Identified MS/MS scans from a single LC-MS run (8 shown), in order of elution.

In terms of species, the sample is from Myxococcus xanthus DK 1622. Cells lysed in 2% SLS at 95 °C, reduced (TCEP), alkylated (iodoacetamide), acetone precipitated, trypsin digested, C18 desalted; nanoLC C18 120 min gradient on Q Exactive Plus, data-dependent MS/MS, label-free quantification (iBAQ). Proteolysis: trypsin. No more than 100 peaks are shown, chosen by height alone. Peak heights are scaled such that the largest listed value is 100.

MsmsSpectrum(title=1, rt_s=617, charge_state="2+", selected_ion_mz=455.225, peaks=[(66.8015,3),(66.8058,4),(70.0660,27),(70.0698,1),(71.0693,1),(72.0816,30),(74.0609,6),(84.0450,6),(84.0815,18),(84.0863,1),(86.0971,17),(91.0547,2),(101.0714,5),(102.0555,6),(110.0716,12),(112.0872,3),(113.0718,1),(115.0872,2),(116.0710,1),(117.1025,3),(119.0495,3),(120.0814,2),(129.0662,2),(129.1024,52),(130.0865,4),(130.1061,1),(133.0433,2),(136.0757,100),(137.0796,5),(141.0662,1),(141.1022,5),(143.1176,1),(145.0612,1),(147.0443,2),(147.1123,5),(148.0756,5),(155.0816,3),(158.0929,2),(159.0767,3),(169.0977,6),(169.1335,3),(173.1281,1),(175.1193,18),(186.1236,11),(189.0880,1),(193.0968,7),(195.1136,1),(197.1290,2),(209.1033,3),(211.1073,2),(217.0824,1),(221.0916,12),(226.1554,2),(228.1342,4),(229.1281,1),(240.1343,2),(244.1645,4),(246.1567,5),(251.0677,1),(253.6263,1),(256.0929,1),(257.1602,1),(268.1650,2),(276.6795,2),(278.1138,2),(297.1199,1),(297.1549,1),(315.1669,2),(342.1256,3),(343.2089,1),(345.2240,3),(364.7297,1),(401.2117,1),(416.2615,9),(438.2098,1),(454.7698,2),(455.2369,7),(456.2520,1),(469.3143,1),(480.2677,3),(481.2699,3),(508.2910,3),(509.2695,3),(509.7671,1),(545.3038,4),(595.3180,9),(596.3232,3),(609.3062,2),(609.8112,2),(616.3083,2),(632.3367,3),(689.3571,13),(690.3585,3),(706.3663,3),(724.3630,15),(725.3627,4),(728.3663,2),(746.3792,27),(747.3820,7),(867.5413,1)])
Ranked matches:
1. YGGSEAVAR, probability 99%
PTMs: none
Intensity explained: 46%
Cleavages seen: 8 of 8
Organism: Myxococcus xanthus
Fragment annotation:
- 72.0816: immonium V
- 84.0450: immonium E-H2O
- 102.0555: immonium E
- 112.0872: immonium R-NH3
- 136.0757: immonium Y
- 137.0796: immonium Y M+1
- 145.0612: internal GS
- 158.0929: y1-NH3
- 175.1193: y1
- 189.0880: internal SE-CO
- 193.0968: a2
- 217.0824: internal SE
- 221.0916: b2
- 229.1281: y2-NH3
- 246.1567: y2
- 278.1138: b3
- 345.2240: y3
- 416.2615: y4
- 545.3038: y5
- 632.3367: y6
- 689.3571: y7
- 690.3585: y7 M+1
- 728.3663: y8-H2O
- 746.3792: y8
- 747.3820: y8 M+1
Likely also present: GKESSFVR [z=2] - b2 186.1236, b3 315.1669, y4 508.2910, y5 595.3180, y6 724.3630

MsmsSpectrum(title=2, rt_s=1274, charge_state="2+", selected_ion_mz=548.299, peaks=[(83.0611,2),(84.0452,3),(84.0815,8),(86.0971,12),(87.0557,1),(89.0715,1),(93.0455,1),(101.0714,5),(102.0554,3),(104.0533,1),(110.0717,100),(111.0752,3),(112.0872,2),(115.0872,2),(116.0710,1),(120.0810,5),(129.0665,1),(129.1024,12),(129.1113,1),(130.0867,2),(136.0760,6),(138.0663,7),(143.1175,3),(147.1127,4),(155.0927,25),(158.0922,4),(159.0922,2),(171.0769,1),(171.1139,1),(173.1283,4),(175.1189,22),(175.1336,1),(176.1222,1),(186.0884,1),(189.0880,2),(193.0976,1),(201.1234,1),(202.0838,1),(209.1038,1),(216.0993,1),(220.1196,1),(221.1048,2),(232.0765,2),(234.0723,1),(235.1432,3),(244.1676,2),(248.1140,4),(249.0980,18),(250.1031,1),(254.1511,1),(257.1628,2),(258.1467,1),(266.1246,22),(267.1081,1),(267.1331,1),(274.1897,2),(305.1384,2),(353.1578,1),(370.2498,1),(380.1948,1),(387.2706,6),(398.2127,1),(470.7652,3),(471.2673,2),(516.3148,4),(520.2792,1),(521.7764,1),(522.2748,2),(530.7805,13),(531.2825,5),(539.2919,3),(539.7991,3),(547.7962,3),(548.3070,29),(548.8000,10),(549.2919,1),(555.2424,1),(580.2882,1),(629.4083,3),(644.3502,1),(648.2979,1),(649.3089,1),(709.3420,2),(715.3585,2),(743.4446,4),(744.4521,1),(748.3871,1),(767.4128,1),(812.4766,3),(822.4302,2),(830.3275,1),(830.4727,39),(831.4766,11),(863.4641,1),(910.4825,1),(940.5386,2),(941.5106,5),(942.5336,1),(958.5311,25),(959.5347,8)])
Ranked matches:
1. HQSNIELVR, probability 99%
PTMs: none
Intensity explained: 61%
Cleavages seen: 7 of 8
Organism: Myxococcus xanthus
Fragment annotation:
- 84.0452: immonium E-H2O
- 86.0971: immonium L/I
- 87.0557: immonium N
- 101.0714: immonium Q
- 102.0554: immonium E
- 110.0717: immonium H
- 111.0752: immonium H M+1
- 112.0872: immonium R-NH3
- 158.0922: y1-NH3
- 175.1189: y1
- 176.1222: y1 M+1
- 202.0838: internal SN
- 216.0993: internal QS
- 248.1140: b2-H2O
- 249.0980: b2-NH3
- 250.1031: b2-NH3 M+1
- 257.1628: y2-NH3
- 266.1246: b2
- 274.1897: y2
- 353.1578: b3
- 370.2498: y3-NH3
- 387.2706: y3
- 470.7652: y8-H2O^2
- 471.2673: y8-H2O^2 M+1
- 516.3148: y4
- 539.2919: precursor-H2O^2
- 580.2882: b5
- 743.4446: y6
- 744.4521: y6 M+1
- 830.4727: y7
- 831.4766: y7 M+1
- 941.5106: y8-NH3
- 958.5311: y8
- 959.5347: y8 M+1

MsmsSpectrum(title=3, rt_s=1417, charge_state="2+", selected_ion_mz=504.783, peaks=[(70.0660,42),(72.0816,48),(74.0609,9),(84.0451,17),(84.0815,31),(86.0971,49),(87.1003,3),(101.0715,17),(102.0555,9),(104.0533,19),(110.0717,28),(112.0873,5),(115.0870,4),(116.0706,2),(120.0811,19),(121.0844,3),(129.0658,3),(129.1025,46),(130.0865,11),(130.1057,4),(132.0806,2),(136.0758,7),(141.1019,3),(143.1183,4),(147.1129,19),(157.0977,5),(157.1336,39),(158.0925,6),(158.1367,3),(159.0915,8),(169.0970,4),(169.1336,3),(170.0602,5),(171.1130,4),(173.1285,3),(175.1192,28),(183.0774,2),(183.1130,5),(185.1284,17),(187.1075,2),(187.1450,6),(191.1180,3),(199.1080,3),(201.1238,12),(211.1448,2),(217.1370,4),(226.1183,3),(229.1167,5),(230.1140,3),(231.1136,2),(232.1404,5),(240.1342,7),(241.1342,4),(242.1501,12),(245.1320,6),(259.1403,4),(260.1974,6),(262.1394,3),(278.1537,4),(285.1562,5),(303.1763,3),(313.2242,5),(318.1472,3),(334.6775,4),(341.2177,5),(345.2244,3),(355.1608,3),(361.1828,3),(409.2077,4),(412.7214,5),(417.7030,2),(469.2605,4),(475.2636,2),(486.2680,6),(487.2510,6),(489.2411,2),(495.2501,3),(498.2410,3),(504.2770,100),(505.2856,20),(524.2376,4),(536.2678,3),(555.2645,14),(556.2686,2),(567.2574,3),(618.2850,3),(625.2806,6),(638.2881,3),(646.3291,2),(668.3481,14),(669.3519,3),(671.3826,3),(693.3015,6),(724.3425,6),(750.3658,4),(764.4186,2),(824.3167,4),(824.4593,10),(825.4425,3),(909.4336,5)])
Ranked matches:
1. ALGVLGHEGR, probability 99%
PTMs: none
Intensity explained: 36%
Cleavages seen: 9 of 9
Organism: Myxococcus xanthus
Fragment annotation:
- 72.0816: immonium V
- 84.0451: immonium E-H2O
- 86.0971: immonium L/I
- 87.1003: immonium L/I M+1
- 102.0555: immonium E
- 110.0717: immonium H
- 112.0873: immonium R-NH3
- 157.1336: a2
- 158.0925: y1-NH3
- 158.1367: a2 M+1
- 175.1192: y1
- 185.1284: b2
- 232.1404: y2
- 242.1501: b3
- 313.2242: a4
- 334.6775: y6^2
- 341.2177: b4
- 361.1828: y3
- 412.7214: y8^2
- 469.2605: y9^2
- 498.2410: y4
- 555.2645: y5
- 556.2686: y5 M+1
- 668.3481: y6
- 669.3519: y6 M+1

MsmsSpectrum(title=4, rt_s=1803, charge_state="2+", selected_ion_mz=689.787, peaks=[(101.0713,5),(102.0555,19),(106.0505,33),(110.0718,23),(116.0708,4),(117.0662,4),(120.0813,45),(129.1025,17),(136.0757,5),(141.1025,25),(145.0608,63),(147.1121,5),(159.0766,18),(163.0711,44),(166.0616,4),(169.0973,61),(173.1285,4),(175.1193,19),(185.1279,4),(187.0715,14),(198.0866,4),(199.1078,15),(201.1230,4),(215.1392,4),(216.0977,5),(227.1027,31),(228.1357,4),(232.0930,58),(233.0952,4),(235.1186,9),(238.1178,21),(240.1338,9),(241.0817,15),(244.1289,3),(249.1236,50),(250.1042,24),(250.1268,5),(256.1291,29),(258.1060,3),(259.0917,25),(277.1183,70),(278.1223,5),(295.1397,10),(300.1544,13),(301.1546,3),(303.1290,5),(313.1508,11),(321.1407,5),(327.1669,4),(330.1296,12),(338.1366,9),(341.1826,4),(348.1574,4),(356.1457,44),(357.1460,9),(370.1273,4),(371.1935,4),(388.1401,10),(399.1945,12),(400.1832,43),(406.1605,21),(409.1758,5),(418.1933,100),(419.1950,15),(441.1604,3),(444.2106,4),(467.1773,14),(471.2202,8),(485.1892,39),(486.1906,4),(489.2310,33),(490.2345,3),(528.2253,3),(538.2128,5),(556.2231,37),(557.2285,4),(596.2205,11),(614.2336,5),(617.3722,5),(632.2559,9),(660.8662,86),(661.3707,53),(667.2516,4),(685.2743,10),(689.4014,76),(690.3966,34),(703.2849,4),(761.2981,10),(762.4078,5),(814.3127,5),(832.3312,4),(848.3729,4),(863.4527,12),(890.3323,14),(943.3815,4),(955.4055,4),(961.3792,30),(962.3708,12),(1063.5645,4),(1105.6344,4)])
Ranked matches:
1. FEEPEEEAPASGS, probability 99%
PTMs: none
Intensity explained: 66%
Cleavages seen: 10 of 12
Organism: Myxococcus xanthus
Fragment annotation:
- 102.0555: immonium E
- 106.0505: y1
- 120.0813: immonium F
- 141.1025: internal AP-CO
- 145.0608: y2-H2O
- 159.0766: internal AS
- 163.0711: y2
- 169.0973: internal AP
- 198.0866: internal ASG-H2O
- 199.1078: internal EP-CO
- 216.0977: internal ASG
- 227.1027: internal EP
- 232.0930: y3-H2O
- 233.0952: y3-H2O M+1
- 238.1178: internal PAS-H2O
- 240.1338: internal APA
- 241.0817: internal EE-H2O
- 249.1236: a2
- 250.1042: y3
- 250.1268: a2 M+1
- 256.1291: internal PAS
- 259.0917: internal EE
- 277.1183: b2
- 278.1223: b2 M+1
- 303.1290: y4-H2O
- 313.1508: internal PASG
- 321.1407: y4
- 327.1669: internal APAS
- 330.1296: internal EEA
- 338.1366: internal EEP-H2O
- 356.1457: internal EEP
- 357.1460: internal EEP M+1
- 400.1832: y5-H2O
- 406.1605: b3
- 418.1933: y5
- 419.1950: y5 M+1
- 471.2202: y6-H2O
- 485.1892: internal EEPE
- 486.1906: internal EEPE M+1
- 489.2310: y6
- 490.2345: y6 M+1
- 556.2231: internal PEEEA
- 557.2285: internal PEEEA M+1
- 632.2559: b5
- 761.2981: b6
- 955.4055: y10-H2O
- 961.3792: b8

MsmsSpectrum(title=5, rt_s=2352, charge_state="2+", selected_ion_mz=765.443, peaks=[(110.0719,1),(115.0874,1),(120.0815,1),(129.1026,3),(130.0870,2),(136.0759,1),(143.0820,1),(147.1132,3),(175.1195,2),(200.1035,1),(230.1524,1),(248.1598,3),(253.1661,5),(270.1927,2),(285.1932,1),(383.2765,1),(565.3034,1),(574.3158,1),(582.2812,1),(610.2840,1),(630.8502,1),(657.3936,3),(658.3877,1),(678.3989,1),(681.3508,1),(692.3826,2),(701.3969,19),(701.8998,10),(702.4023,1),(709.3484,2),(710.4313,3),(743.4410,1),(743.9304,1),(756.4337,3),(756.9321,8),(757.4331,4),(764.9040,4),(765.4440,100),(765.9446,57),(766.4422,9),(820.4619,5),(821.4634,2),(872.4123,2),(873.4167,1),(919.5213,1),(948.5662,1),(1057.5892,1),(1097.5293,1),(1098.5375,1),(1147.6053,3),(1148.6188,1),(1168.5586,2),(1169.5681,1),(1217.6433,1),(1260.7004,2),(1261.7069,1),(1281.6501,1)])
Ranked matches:
1. LRLPTEVRPTGYK, probability 90%
PTMs: none
Intensity explained: 77%
Cleavages seen: 5 of 12
Organism: Myxococcus xanthus
Fragment annotation:
- 129.1026: y1-H2O
- 130.0870: y1-NH3
- 136.0759: immonium Y
- 147.1132: y1
- 253.1661: b2-NH3
- 270.1927: b2
- 383.2765: b3
- 565.3034: y5
- 574.3158: y10^2
- 630.8502: y11^2
- 692.3826: b12^2
- 710.4313: b6
- 756.4337: precursor-H2O^2
- 756.9321: precursor-NH3^2
- 757.4331: precursor-NH3^2 M+1
- 765.4440: precursor^2
- 765.9446: precursor^2 M+1
- 766.4422: precursor^2 M+2
- 820.4619: y7
- 821.4634: y7 M+1
- 948.5662: b8-NH3
- 1147.6053: y10
- 1148.6188: y10 M+1
- 1260.7004: y11
- 1261.7069: y11 M+1
Likely also present: AAGLC[Carbamidomethyl]HVYPAGAITK [z=2] - b2 143.0820, b3 200.1035, y2 248.1598, y7 657.3936, b7 709.3484, b8 872.4123, y9 919.5213, b12 1168.5586, b13 1281.6501

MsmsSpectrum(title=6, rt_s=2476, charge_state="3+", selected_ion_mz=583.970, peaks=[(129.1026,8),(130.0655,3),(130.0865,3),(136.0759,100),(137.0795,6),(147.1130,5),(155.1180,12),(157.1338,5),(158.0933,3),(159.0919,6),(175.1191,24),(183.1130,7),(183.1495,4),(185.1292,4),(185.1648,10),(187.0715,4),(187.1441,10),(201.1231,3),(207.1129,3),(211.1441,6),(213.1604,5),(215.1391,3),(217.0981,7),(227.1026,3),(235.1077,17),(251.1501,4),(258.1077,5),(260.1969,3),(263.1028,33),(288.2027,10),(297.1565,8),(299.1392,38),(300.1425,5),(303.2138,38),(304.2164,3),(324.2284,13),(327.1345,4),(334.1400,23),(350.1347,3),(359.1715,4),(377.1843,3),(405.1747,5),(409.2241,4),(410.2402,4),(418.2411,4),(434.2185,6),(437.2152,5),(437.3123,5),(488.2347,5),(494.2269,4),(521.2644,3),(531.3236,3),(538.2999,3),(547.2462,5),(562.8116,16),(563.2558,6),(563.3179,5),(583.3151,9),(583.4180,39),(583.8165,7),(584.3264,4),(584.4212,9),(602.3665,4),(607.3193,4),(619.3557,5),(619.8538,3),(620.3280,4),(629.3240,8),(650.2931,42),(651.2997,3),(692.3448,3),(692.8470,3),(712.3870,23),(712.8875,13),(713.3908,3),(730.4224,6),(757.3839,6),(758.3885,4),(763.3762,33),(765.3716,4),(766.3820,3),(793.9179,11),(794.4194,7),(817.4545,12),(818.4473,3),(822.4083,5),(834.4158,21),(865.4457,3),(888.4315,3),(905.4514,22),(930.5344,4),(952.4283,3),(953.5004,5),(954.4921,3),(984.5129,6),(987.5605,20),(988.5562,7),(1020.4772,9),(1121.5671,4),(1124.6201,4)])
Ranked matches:
1. YYGELHGLSGAALDKR, probability 99%
PTMs: none
Intensity explained: 42%
Cleavages seen: 13 of 15
Organism: Myxococcus xanthus
Fragment annotation:
- 136.0759: immonium Y
- 137.0795: immonium Y M+1
- 158.0933: y1-NH3
- 175.1191: y1
- 299.1392: a2
- 300.1425: a2 M+1
- 303.2138: y2
- 304.2164: y2 M+1
- 327.1345: b2
- 350.1347: internal YGE
- 418.2411: y3
- 437.2152: internal GELH
- 531.3236: y4
- 562.8116: y11^2
- 563.3179: y11^2 M+1
- 602.3665: y5
- 619.3557: y12^2
- 619.8538: y12^2 M+1
- 712.3870: y14^2
- 712.8875: y14^2 M+1
- 713.3908: y14^2 M+2
- 730.4224: y7
- 793.9179: y15^2
- 794.4194: y15^2 M+1
- 817.4545: y8
- 930.5344: y9
- 987.5605: y10
- 988.5562: y10 M+1
- 1020.4772: b9
- 1124.6201: y11

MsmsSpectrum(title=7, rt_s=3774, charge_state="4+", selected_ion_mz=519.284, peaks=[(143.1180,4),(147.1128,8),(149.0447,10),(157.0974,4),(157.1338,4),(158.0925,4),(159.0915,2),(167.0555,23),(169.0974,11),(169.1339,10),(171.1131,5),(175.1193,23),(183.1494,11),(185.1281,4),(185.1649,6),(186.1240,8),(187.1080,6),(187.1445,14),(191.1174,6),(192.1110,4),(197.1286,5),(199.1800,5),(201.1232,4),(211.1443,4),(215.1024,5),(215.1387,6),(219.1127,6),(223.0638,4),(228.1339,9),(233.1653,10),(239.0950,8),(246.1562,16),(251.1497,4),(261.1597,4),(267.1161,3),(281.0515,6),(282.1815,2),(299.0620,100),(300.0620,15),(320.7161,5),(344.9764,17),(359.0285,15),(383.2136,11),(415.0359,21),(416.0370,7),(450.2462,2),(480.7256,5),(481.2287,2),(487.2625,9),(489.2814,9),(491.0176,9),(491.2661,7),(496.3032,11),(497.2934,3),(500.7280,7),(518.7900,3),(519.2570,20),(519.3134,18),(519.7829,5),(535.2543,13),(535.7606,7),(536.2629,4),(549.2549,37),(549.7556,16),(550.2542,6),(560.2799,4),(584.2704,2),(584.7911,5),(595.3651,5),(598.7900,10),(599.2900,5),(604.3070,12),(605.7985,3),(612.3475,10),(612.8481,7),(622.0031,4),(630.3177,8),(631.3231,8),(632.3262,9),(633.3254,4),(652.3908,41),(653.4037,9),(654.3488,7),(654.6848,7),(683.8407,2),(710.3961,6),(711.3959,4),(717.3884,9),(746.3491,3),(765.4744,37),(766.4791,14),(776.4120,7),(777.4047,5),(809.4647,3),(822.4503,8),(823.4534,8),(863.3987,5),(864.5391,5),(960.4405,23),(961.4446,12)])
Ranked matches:
1. IPVYRDDVDHVIGVLHAR, probability 99%
PTMs: none
Intensity explained: 25%
Cleavages seen: 10 of 17
Organism: Myxococcus xanthus
Fragment annotation:
- 158.0925: y1-NH3
- 175.1193: y1
- 183.1494: a2
- 192.1110: y3^2
- 211.1443: b2
- 246.1562: y2
- 383.2136: y3
- 491.0176: y17^4
- 491.2661: y17^4 M+1
- 496.3032: y4
- 595.3651: y5
- 605.7985: b10^2
- 612.3475: b5-NH3
- 622.0031: y16^3
- 631.3231: internal PVYRD
- 652.3908: y6
- 654.3488: y17^3
- 654.6848: y17^3 M+1
- 746.3491: internal PVYRDD
- 765.4744: y7
- 766.4791: y7 M+1
- 864.5391: y8

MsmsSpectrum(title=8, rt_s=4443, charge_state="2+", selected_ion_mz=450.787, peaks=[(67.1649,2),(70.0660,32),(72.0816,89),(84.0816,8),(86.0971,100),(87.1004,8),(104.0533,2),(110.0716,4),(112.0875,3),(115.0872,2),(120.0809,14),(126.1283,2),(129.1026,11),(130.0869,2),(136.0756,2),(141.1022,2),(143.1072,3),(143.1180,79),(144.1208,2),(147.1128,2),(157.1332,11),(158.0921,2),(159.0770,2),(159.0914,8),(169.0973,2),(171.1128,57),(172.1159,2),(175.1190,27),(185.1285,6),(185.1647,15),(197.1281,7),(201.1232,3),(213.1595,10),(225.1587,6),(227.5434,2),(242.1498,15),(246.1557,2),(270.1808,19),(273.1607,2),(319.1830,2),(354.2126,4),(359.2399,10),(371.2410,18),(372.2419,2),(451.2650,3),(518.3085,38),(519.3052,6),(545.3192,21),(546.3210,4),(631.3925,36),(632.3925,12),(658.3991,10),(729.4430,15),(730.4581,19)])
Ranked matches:
1. GLVLFPVR, probability 99%
PTMs: none
Intensity explained: 77%
Cleavages seen: 5 of 7
Organism: Myxococcus xanthus
Fragment annotation:
- 70.0660: immonium P
- 72.0816: immonium V
- 86.0971: immonium L/I
- 87.1004: immonium L/I M+1
- 112.0875: immonium R-NH3
- 120.0809: immonium F
- 143.1180: a2
- 144.1208: a2 M+1
- 158.0921: y1-NH3
- 171.1128: b2
- 172.1159: b2 M+1
- 175.1190: y1
- 185.1647: internal LV-CO
- 197.1281: internal PV
- 213.1595: internal LV
- 270.1808: b3
- 354.2126: y3-NH3
- 371.2410: y3
- 372.2419: y3 M+1
- 518.3085: y4
- 631.3925: y5
- 632.3925: y5 M+1
- 730.4581: y6
Likely also present: GLALWLAR [z=2] - b3 242.1498, y2 246.1557, y3 359.2399, y4 545.3192, y5 658.3991, y6 729.4430